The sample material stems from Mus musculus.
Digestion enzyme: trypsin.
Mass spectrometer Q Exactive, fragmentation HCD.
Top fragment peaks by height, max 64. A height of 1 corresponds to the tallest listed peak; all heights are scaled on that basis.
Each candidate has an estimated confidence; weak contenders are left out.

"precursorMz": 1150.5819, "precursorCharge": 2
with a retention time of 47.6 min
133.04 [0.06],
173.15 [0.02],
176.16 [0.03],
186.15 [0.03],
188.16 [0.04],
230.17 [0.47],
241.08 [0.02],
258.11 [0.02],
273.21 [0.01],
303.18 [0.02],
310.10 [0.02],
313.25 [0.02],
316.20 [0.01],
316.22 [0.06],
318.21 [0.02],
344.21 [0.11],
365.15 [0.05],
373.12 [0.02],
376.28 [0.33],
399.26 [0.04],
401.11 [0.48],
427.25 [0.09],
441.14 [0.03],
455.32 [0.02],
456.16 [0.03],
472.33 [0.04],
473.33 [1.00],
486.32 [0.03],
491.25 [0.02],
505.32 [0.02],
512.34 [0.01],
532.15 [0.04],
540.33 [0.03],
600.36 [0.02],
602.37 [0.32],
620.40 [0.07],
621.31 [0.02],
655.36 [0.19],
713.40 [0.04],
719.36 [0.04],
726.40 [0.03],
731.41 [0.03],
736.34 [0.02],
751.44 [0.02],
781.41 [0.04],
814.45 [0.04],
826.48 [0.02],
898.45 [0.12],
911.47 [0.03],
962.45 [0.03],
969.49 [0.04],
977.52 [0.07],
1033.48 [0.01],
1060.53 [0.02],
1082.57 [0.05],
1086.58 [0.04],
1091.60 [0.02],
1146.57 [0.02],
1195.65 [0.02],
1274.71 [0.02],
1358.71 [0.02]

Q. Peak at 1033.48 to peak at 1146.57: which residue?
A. Peak-to-peak difference 113.09; matches leucine or isoleucine (L/I), residue mass 113.08.

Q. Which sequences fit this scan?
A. [TMT6plex]-NM[Oxidation]IDAGDALIYM[Oxidation]EPEK[TMT6plex] [0.99]

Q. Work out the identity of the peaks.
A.
- intact tag, 230.17
- a1, 316.22
- b1, 344.21
- y1, 376.28
- b2-64, 427.25
- b2, 491.25
- y2, 505.32
- b3-64, 540.33
- y3, 602.37
- b4-64, 655.36
- y4-18, 713.40
- b4, 719.36
- b5-64, 726.40
- y4, 731.41
- y5-64, 814.45
- b7-64, 898.45
- b7, 962.45
- b8-64, 969.49
- y6-64, 977.52
- b8, 1033.48
- b9-64, 1082.57
- b9, 1146.57
- b10-64, 1195.65
- y9-64, 1274.71
- b11-64, 1358.71